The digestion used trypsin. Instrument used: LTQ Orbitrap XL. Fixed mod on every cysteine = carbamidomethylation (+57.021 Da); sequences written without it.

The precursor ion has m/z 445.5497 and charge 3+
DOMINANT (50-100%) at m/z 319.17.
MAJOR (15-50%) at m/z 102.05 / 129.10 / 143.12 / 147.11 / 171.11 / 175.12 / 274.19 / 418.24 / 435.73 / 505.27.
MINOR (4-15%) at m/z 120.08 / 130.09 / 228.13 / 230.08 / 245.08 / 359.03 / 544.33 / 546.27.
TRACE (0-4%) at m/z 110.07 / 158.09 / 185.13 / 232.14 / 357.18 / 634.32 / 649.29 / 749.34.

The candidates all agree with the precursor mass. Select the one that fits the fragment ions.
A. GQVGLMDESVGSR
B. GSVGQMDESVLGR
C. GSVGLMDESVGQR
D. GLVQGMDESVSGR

Candidate D. Matched b and y fragment ions: 6 for A, 2 for B, 1 for C and 8 for D.

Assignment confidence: probable
Fragment matches: 319.17 -> y3, 505.27 -> y5, 143.12 -> a2, 418.24 -> y4, 175.12 -> y1, 102.05 -> imm E, 171.11 -> b2, 228.13 -> internal VQ, 245.08 -> internal DE, 232.14 -> y2, 634.32 -> y6, 749.34 -> y7, 158.09 -> y1-NH3